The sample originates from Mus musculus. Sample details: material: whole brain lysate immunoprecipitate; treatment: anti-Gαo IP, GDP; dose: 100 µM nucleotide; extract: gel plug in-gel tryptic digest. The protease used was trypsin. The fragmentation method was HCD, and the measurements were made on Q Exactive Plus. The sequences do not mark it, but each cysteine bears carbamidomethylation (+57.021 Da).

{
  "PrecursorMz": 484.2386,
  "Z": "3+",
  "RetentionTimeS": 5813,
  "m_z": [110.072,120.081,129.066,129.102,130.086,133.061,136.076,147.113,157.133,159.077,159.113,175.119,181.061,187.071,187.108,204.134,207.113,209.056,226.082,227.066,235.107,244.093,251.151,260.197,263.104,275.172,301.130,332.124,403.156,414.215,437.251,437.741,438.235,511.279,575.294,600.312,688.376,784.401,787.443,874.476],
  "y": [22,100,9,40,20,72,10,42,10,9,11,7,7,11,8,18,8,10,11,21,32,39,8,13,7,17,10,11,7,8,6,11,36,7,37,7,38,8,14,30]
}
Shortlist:
1) DQADFSVLHYAGK, probability 99%
Mods: none; Precursor error: +3.5 ppm; Cleavages seen: 10 of 12; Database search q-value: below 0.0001; From protein: Myosin-14 (Myh14, Q6URW6); Residues: 594-606; Organism: Mus musculus; Observed mass: 1449.694 Da; Residues the ladder does not order: D1-Q2, A3-D4
Peaks accounted for: 110.072 imm(H), 120.081 imm(F), 129.066 internal-AG, 129.102 y1-18, 130.086 y1-17, 136.076 imm(Y), 147.113 y1, 159.077 internal-AD-28, 187.071 internal-AD, 187.108 y2-17, 204.134 y2, 207.113 internal-FS-28, 226.082 b2-18, 227.066 b2-17, 235.107 internal-FS, 244.093 b2, 251.151 internal-LH, 263.104 internal-DF, 275.172 y3, 301.130 internal-HY, 414.215 internal-LHY, 437.251 internal-SVLH, 437.741 y8(2+), 438.235 y4, 511.279 y9(2+), 575.294 y5, 688.376 y6, 787.443 y7, 874.476 y8